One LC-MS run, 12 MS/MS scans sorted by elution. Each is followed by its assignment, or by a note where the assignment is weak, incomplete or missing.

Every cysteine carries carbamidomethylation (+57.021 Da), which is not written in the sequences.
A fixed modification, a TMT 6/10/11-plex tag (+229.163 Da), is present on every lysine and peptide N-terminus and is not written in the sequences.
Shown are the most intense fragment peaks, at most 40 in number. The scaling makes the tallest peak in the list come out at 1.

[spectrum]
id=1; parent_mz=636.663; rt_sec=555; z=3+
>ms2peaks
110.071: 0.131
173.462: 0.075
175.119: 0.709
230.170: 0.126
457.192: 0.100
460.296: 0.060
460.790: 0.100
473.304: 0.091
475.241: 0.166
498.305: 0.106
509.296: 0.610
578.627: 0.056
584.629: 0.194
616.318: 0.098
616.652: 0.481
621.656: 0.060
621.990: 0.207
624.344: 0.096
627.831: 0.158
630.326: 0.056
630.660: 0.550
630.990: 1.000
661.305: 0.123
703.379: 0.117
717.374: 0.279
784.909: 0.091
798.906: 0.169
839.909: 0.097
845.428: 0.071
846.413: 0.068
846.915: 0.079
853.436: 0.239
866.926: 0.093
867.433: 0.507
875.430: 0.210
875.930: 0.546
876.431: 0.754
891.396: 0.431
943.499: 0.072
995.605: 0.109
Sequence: HKVGDTEGEYHR + a sodium ion in place of a proton (+21.982 Da) (site open)
ID confidence: 40%
Matched peaks: 110.07 imm. H, 175.12 y1, 230.17 tag ion, 457.19 y7²⁺, 475.24 y3, 498.31 b5²⁺, 624.34 b7²⁺, 630.66 parent-H2O³⁺, 630.99 parent-NH3³⁺, 661.31 y5, 717.37 b9²⁺, 798.91 b10²⁺, 867.43 b11²⁺, 995.61 b5

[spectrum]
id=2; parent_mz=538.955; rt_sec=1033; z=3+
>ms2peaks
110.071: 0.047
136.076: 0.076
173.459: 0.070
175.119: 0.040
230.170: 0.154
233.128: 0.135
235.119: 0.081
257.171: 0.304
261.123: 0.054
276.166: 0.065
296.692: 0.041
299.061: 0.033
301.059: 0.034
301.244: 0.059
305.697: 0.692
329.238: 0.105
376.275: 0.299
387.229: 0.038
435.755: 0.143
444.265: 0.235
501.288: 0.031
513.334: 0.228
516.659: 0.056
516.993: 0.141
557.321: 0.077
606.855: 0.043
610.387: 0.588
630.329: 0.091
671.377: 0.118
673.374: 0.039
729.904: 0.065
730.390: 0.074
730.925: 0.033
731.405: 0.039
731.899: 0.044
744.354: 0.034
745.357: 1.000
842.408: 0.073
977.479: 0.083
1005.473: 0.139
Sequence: VN[Deamidated]GEDPYPHK
ID confidence: 99%
Calculated monoisotopic mass: 1613.8455 Da | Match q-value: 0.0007 | Protein match: Lysine--tRNA ligase (KARS1, Q15046) | Protein's organism: Homo sapiens | Stretches of unproven order: none
Matched peaks: 110.07 imm. H, 136.08 imm. Y, 230.17 tag ion, 233.13 internal-PY-CO, 235.12 internal-PH, 257.17 y2²⁺, 261.12 internal-PY, 301.24 a1, 305.70 y3²⁺, 329.24 b1, 376.28 y1, 387.23 y4²⁺, 435.76 y5²⁺, 444.27 b2, 501.29 b3, 513.33 y2, 610.39 y3, 630.33 b4, 745.36 b5, 842.41 b6, 977.48 a7, 1005.47 b7

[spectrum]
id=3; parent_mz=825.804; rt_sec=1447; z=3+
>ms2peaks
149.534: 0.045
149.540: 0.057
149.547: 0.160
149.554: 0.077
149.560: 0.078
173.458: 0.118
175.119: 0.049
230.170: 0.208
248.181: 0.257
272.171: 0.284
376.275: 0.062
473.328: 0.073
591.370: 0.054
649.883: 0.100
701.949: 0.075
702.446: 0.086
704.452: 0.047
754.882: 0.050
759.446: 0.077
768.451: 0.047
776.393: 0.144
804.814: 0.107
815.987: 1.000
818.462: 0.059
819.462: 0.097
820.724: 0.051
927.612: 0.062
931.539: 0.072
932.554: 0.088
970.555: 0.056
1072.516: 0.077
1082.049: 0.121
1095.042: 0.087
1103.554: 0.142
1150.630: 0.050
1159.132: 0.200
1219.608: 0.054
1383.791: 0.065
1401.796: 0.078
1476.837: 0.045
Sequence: NYTSVYDKNNLLTNK selected as M+1
ID confidence: 70%
Matched peaks: 230.17 tag ion, 376.28 y1, 591.37 y3, 701.95 y8²⁺, 702.45 y8²⁺ iso1, 704.45 y4, 759.45 y9²⁺, 819.46 parent-H2O³⁺, 1072.52 b7

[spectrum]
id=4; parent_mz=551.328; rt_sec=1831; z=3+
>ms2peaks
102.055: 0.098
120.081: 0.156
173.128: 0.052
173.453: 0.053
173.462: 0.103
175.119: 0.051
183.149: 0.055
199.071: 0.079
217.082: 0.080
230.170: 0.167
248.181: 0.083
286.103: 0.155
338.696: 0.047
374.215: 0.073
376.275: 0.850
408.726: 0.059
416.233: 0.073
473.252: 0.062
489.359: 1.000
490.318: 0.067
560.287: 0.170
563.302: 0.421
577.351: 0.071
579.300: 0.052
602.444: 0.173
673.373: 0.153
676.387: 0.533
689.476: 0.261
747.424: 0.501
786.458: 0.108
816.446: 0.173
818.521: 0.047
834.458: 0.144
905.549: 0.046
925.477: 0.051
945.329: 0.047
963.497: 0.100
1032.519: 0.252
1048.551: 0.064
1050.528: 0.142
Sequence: DAFLASESLIK
ID confidence: 99%
Calculated monoisotopic mass: 1650.9598 Da | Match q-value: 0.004 | Protein match: Large ribosomal subunit protein uL1 (RPL10A, P62906) | Protein's organism: Homo sapiens | Cleavage: one end was not made by the enzyme | Stretches of unproven order: D1-A2
Matched peaks: 102.06 imm. E, 120.08 imm. F, 199.07 internal-SE-H2O, 217.08 internal-SE, 230.17 tag ion, 376.28 y1, 416.23 b2, 489.36 y2, 563.30 b3, 602.44 y3, 676.39 b4, 689.48 y4, 747.42 b5, 816.45 b6-H2O, 818.52 y5, 834.46 b6, 905.55 y6, 963.50 b7, 1032.52 b8-H2O, 1050.53 b8

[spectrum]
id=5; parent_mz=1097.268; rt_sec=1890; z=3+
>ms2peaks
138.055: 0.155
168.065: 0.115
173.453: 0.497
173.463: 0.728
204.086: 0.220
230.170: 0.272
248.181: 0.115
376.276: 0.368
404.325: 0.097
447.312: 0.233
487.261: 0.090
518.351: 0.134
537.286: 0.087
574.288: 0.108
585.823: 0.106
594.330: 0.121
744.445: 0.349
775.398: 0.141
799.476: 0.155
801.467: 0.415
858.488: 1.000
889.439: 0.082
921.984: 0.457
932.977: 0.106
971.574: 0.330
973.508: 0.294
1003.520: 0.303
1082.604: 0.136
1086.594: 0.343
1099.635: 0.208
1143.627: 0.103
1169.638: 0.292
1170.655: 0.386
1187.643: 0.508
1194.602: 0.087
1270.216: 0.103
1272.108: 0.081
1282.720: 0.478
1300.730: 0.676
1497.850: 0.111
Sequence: LATQSNEITIPVTFESRAQLGGPEAAK selected as M+3
ID confidence: 80%
Lower-ranked matches: LATQSNEITIPVTFESRAQ[Deamidated]LGGPEAAK selected as M+2 - 10%
Protein match: Heat shock protein beta-1 (HSPB1, P04792) | Protein's organism: Homo sapiens
Matched peaks (best match): 230.17 tag ion, 376.28 y1, 447.31 y2, 518.35 y3, 574.29 internal-PVTFE, 744.45 y5, 801.47 y6, 858.49 y7, 971.57 y8, 973.51 b7, 1082.60 y9-NH3, 1086.59 b8, 1099.64 y9, 1169.64 b9-H2O, 1170.66 y10, 1187.64 b9, 1282.72 b10-H2O, 1300.73 b10

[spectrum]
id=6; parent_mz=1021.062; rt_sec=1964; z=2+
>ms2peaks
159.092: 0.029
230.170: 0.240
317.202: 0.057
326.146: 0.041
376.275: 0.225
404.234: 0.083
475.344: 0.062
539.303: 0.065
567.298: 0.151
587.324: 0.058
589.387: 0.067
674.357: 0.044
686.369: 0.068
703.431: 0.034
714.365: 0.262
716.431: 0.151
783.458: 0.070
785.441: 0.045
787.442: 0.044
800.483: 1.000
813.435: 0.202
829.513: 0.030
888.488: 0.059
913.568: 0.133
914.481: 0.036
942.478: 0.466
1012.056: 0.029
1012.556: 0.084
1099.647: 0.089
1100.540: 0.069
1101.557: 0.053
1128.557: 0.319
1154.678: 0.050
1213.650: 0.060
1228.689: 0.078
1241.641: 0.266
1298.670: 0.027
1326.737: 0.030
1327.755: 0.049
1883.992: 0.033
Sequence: SSYFVEWIPNNVK
ID confidence: 99%
Calculated monoisotopic mass: 2040.1086 Da | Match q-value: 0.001 | Cleavage: one end was not made by the enzyme | Stretches of unproven order: none
Matched peaks: 159.09 imm. W, 230.17 tag ion, 317.20 b1, 326.15 internal-PNN, 376.28 y1, 404.23 b2, 475.34 y2, 539.30 a3, 567.30 b3, 589.39 y3, 686.37 a4, 703.43 y4, 714.37 b4, 783.46 y5-NH3, 785.44 a5, 800.48 y5, 813.44 b5, 913.57 y6, 914.48 a6, 942.48 b6, 1012.06 parent-H2O²⁺, 1012.56 parent-NH3²⁺, 1099.65 y7, 1128.56 b7, 1213.65 a8, 1228.69 y8, 1241.64 b8, 1327.76 y9

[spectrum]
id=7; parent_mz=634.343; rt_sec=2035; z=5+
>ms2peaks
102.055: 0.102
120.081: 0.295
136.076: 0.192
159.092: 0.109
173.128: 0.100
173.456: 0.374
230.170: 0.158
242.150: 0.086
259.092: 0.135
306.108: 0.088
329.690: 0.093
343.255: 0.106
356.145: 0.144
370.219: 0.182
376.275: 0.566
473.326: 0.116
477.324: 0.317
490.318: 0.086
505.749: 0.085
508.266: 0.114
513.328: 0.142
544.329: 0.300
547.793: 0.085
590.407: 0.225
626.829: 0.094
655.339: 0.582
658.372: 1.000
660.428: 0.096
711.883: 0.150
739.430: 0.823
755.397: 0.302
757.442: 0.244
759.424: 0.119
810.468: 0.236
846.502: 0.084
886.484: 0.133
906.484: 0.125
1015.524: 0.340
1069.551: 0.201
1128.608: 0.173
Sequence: LSNNVEELLQSSLSLGGQEQAPEHK selected as M+2
ID confidence: 98%
Calculated monoisotopic mass: 3164.6719 Da | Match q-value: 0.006 | Protein match: Acrosin-binding protein (ACRBP, Q8NEB7) | Protein's organism: Homo sapiens | Stretches of unproven order: S2-N3, L9-L13, G17-Q20, P22-H24
Matched peaks: 102.06 imm. E, 230.17 tag ion, 242.15 internal-LQ, 259.09 internal-EE, 343.26 b1, 370.22 y4²⁺, 376.28 y1, 544.33 b3, 626.83 y9²⁺, 655.34 y10²⁺, 658.37 b4, 711.88 y11²⁺, 739.43 y4, 755.40 y12²⁺, 757.44 b5, 810.47 y5, 886.48 b6, 1015.52 b7, 1128.61 b8

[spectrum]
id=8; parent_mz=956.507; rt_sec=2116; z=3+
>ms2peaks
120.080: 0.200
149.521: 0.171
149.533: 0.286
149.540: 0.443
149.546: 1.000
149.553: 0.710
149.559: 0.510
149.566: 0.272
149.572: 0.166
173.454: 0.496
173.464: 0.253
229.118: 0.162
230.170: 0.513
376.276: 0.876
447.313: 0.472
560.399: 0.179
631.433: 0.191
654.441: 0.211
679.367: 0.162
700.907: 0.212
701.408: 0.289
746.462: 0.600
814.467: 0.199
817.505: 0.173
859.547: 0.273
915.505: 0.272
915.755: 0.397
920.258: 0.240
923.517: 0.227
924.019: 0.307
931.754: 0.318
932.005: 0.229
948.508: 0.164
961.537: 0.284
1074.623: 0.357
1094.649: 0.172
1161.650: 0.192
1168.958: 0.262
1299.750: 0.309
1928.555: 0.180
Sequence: TPLICFLSM[Oxidation]GSDPTNQIDALAK selected as M+1
ID confidence: 98%
Calculated monoisotopic mass: 2865.5022 Da | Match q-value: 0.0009 | Protein match: Dynein axonemal heavy chain 8 (DNAH8, Q96JB1) | Protein's organism: Homo sapiens | Stretches of unproven order: T1-I4, M9-D12, P13-Q16
Matched peaks: 120.08 imm. F, 230.17 tag ion, 376.28 y1, 447.31 y2, 560.40 y3, 631.43 y4, 654.44 b4, 746.46 y5, 814.47 b5, 859.55 y6, 961.54 b6, 1074.62 b7, 1161.65 b8, 1299.75 y10

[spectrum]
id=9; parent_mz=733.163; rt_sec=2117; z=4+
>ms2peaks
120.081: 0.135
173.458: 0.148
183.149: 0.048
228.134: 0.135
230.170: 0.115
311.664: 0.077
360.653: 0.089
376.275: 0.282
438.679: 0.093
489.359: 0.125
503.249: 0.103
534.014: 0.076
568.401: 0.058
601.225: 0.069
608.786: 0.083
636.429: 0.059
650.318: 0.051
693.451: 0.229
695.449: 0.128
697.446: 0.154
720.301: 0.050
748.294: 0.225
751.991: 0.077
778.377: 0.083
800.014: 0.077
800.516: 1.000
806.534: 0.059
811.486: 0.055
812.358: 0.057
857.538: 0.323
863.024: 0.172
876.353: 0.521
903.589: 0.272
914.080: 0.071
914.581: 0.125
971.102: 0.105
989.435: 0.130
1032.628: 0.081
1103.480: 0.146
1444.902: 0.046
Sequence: M[Oxidation]S[Phospho]GFQINLNPLKEPLGFIK
ID confidence: 98%
Calculated monoisotopic mass: 2928.6157 Da | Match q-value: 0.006 | Protein match: Synaptophysin-like protein 1 (SYPL1, Q16563) | Protein's organism: Homo sapiens | Stretches of unproven order: M1-G3
Matched peaks: 120.08 imm. F, 228.13 internal-IN, 230.17 tag ion, 376.28 y1, 489.36 y2, 503.25 b3-H3PO4, 534.01 y10³⁺, 568.40 internal-PLK, 601.23 b3, 636.43 y3, 650.32 b4-H3PO4, 693.45 y4, 695.45 y8²⁺, 697.45 internal-PLKE, 720.30 a4, 748.29 b4, 751.99 y9²⁺, 778.38 b5-H3PO4, 800.52 y10²⁺, 806.53 y5, 812.36 b5-CH4SO, 857.54 y11²⁺, 876.35 b5, 903.59 y6, 914.08 y12²⁺, 914.58 y12²⁺ iso1, 971.10 y13²⁺, 989.44 b6, 1032.63 y7, 1103.48 b7

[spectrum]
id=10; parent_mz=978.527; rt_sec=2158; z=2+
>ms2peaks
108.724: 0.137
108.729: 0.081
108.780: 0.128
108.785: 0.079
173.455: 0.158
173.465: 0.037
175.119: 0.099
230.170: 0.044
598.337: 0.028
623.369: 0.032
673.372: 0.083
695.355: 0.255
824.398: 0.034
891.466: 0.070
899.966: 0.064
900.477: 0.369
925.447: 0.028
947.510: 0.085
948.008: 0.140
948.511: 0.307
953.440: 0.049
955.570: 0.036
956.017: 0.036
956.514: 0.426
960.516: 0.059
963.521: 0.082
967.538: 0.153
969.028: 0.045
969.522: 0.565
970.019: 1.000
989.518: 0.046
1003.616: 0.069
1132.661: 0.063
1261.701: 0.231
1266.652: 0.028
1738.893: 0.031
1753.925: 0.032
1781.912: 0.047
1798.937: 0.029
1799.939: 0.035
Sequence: GLGTDEESILTLLTSR with a sodium ion in place of a proton (+21.982 Da); the site is not settled
ID confidence: 40%
Matched peaks: 175.12 y1, 230.17 tag ion, 695.36 b5, 824.40 b6, 925.45 a7, 953.44 b7, 969.52 parent-H2O²⁺, 970.02 parent-NH3²⁺, 1003.62 y9, 1132.66 y10, 1261.70 y11, 1266.65 b10

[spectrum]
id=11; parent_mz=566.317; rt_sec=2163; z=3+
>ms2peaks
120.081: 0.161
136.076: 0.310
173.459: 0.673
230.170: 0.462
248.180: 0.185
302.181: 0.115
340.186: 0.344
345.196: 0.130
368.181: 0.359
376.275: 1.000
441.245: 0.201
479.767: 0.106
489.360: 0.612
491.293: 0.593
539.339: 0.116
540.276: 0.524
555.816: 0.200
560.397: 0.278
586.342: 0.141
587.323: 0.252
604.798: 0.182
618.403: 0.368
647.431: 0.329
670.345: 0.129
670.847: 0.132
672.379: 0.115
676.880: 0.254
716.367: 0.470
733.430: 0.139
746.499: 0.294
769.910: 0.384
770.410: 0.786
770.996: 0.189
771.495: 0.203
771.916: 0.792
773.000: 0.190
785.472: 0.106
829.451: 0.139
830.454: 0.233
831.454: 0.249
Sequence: DIEEIIDELK and a sodium ion in place of a proton (+21.982 Da), position not fixed by the fragments
ID confidence: 90%
Protein match: NADH dehydrogenase [ubiquinone] flavoprotein 2, mitochondrial (NDUFV2, P19404) | Protein's organism: Homo sapiens
Matched peaks: 230.17 tag ion, 345.20 b1, 376.28 y1, 489.36 y2, 491.29 y6²⁺, 555.82 y7²⁺, 587.32 b3, 618.40 y3, 676.88 y9²⁺, 716.37 b4, 829.45 b5

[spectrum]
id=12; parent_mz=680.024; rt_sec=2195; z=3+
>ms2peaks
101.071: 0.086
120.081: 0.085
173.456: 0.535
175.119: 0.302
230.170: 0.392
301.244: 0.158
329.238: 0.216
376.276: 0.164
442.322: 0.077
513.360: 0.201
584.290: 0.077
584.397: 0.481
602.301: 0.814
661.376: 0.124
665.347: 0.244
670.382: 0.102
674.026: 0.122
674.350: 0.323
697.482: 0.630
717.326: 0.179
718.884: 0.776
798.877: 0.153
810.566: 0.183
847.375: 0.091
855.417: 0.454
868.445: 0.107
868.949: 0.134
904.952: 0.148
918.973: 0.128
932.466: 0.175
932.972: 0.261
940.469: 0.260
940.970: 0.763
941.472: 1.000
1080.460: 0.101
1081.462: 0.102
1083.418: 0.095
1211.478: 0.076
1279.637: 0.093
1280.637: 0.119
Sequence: VIAALLQTMEDQGNQR plus a sodium ion in place of a proton (+21.982 Da), site not determined
ID confidence: 90%
Protein match: Importin-5 (IPO5, O00410) | Protein's organism: Homo sapiens
Matched peaks: 101.07 imm. Q, 175.12 y1, 230.17 tag ion, 301.24 a1, 329.24 b1, 442.32 b2, 513.36 b3, 584.40 b4, 602.30 y5, 674.03 parent-H2O³⁺, 674.35 parent-NH3³⁺, 697.48 b5, 717.33 y6, 798.88 y14²⁺, 810.57 b6, 855.42 y15²⁺, 1083.42 y9-NH3, 1211.48 y10-NH3

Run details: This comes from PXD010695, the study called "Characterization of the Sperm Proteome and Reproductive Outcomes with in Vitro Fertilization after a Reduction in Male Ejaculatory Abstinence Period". Taxonomy: Homo sapiens. Proteolysis was carried out with trypsin. Note that the data were acquired on Orbitrap Fusion with HCD fragmentation.